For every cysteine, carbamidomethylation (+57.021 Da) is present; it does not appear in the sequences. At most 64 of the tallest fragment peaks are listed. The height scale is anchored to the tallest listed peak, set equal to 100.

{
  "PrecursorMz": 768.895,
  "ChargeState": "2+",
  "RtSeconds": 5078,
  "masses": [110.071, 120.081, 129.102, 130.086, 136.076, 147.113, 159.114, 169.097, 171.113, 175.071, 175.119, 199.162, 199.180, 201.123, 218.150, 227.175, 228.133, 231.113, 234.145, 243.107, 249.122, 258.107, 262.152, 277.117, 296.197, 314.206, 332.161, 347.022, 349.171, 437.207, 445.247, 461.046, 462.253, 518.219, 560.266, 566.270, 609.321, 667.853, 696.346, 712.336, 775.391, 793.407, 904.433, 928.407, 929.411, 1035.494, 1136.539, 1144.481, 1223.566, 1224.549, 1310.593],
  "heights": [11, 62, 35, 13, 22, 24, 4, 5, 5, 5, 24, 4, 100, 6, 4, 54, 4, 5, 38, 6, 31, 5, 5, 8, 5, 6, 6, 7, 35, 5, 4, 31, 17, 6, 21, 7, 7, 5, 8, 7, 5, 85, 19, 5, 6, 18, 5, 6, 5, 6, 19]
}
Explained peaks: y1+ +K 147.113; y2+ +S 234.145; y3+ +D 349.171; y4+ +L 462.253; y5+ +F 609.321; y6+ +S 696.346; y7+ +P 793.407; y9+ +NQ 1035.494; y10+ +T 1136.539; b2+ +LL 227.175; b3+ +S 314.206; y1-H2O+ 129.102; y1-NH3+ 130.086; y7-H2O+ 775.391; y8-NH3+ 904.433; y10-NH3++ 560.266; b3-H2O+ 296.197; a2+ 199.180; internal-SS 175.071; internal-LS 201.123; internal-NQ 243.107; internal-PSF 332.161; imm F 120.081
Possible identities:
1. LLSSTNQPSFLDSK, probability 0.90
Modifications: none | Chemical formula: C67H109N17O24 | Explained intensity: 69% | Bonds covered: 11 of 13 | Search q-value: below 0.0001 | From protein: ATP-dependent 6-phosphofructokinase (LOC100776597, I1KJS2) | Position in protein: 483-496

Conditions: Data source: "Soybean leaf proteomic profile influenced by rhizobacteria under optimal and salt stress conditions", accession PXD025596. This one is from Glycine max. The protease used was trypsin. Acquisition was done on Q Exactive HF.